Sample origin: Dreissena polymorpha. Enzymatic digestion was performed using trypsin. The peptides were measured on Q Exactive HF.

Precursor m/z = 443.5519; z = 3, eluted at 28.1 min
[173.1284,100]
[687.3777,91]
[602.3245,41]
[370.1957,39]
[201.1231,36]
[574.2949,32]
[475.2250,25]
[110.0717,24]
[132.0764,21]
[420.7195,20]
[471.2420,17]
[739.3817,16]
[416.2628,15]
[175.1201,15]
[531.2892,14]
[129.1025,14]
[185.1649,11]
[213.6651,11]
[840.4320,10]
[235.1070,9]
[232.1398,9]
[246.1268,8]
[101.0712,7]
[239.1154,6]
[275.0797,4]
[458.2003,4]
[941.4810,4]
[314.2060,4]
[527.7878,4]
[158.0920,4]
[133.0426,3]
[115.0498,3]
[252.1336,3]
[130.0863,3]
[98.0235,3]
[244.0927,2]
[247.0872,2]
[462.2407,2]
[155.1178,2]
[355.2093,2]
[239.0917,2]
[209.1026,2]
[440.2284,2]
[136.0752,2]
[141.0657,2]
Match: NC(cam)ITTHADQLR
Conf.: 99%
Mods: carbamidomethylation on C2 | Calculated mass: 1327.6303 Da | Intensity explained: 37% | Backbone bonds with an ion: 8 of 10 | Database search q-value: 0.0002 | Source protein: Uncharacterized protein (DPMN_037661, A0A9D4MBD4) | Protein's organism: Dreissena polymorpha | Observed mass: 1327.634 Da | Residues whose order the peaks leave open: N1-C2, Q9-L10
Fragment annotation: 101.0712 immonium Q; 110.0717 immonium H; 133.0426 immonium C(cam); 158.0920 y1-NH3; 175.1201 y1; 247.0872 a2; 275.0797 b2; 370.1957 y6^2; 416.2628 y3; 420.7195 y7^2; 462.2407 y8-H2O^2; 471.2420 y8^2; 527.7878 y9^2; 531.2892 y4; 602.3245 y5; 739.3817 y6; 840.4320 y7; 941.4810 y8
Apparently also in the isolation window: TVLVNEGR [z=2] - 201.1231 b2; 232.1398 y2; 314.2060 b3; 475.2250 y4; 574.2949 y5; 687.3777 y6